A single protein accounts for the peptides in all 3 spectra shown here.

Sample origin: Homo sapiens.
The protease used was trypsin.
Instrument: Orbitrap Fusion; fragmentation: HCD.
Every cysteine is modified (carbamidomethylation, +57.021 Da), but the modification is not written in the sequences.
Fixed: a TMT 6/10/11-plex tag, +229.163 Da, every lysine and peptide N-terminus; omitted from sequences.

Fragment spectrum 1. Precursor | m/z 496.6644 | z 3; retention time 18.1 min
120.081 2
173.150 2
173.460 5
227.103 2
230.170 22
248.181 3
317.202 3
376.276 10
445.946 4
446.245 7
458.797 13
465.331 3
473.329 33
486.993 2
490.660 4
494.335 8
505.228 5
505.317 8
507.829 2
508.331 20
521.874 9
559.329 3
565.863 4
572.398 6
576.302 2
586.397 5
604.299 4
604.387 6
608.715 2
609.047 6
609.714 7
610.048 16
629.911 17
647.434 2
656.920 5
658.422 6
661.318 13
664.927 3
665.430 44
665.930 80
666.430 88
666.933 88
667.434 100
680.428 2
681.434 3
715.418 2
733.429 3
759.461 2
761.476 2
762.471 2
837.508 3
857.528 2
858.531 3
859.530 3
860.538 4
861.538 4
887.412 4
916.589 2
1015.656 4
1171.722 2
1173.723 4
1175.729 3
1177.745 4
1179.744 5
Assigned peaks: 230.170: whole tag; 317.202: b1; 376.276: y1; 446.245: b2; 458.797: b4²⁺; 465.331: y4²⁺; 473.329: y2; 490.660: precursor-H2O³⁺; 508.331: b5²⁺; 521.874: y5²⁺; 559.329: b3; 572.398: y3; 586.397: y6²⁺; 916.589: b4; 1015.656: b5
Best candidate: SELKVPK
P(correct): 99%
Could also be: none found
Probably mixed in: DCVGPEVEK (3+), giving 505.228: b2; 505.317: y2; 604.299: b3; 604.387: y3; 661.318: b4; 733.429: y4; 887.412: b6

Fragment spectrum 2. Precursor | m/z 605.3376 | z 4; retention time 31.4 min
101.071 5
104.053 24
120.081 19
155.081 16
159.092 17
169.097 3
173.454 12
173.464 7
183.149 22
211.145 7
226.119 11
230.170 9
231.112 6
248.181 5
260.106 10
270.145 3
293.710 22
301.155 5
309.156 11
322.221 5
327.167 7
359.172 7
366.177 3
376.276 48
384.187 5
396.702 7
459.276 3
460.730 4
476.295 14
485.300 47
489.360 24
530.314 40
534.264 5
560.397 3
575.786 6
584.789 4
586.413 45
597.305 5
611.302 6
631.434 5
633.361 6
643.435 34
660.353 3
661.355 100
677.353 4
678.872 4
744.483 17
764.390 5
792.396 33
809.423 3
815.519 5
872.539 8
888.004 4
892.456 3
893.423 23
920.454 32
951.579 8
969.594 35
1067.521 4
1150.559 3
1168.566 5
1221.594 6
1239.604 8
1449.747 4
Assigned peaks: 101.071: Q immonium; 104.053: M immonium; 120.081: F immonium; 155.081: int. PG; 169.097: int. AP; 183.149: int. PI-CO; 211.145: int. PI; 226.119: int. PGA; 230.170: whole tag; 260.106: int. MQ; 270.145: int. TAP; 293.710: y3²⁺; 322.221: y4²⁺; 327.167: int. PGAT; 376.276: y1; 384.187: int. PGATG; 459.276: b3; 476.295: y8-H2O²⁺; 485.300: y8²⁺; 489.360: y2; 530.314: b4; 586.413: y3; 633.361: a5; 643.435: y4; 661.355: b5; 744.483: y5; 792.396: b6; 815.519: y6; 872.539: y7; 892.456: a7; 920.454: b7; 951.579: y8-H2O; 969.594: y8; 1067.521: b8; 1150.559: b9-H2O; 1168.566: b9; 1221.594: b10-H2O; 1239.604: b10; 1449.747: b12
Best candidate: TAGAMMQFTAPIPGATGPIK
P(correct): 99%
Could also be: none found

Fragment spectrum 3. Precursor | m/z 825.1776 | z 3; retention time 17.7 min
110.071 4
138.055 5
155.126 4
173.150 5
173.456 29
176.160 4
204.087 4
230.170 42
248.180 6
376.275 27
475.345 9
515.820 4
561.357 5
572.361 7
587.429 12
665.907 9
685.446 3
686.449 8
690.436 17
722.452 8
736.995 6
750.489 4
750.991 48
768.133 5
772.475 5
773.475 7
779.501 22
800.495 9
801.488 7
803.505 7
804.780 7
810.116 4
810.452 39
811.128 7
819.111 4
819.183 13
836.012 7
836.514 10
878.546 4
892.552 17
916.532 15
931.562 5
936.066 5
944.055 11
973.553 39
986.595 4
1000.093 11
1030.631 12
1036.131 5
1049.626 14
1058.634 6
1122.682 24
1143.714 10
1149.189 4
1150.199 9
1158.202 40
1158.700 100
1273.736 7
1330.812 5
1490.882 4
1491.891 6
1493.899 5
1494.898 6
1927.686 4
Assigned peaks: 230.170: whole tag; 376.275: y1; 475.345: y2; 515.820: b6²⁺; 572.361: b7²⁺; 587.429: b1; 665.907: y8²⁺; 690.436: y4; 722.452: y9²⁺; 750.991: b8²⁺; 779.501: b9²⁺; 800.495: y11²⁺; 803.505: b3; 836.012: y12²⁺; 836.514: y12²⁺ M+1; 892.552: b11²⁺; 916.532: y6; 931.562: b5; 936.066: b12²⁺; 944.055: y14²⁺; 973.553: y7; 1000.093: b13²⁺; 1030.631: b6; 1049.626: b14²⁺; 1143.714: b7; 1330.812: y8
Best candidate: KSEAGVLKGPESQVK
P(correct): 99%
Could also be: none found

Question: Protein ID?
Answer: Testis-expressed basic protein 1 (TSBP1, Q5SRN2).

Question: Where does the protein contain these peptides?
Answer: TAGAMMQFTAPIPGATGPIK (132-151), SELKVPK (416-422), KSEAGVLKGPESQVK (445-459).

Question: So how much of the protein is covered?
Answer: They cover 42 of 563 residues (7%).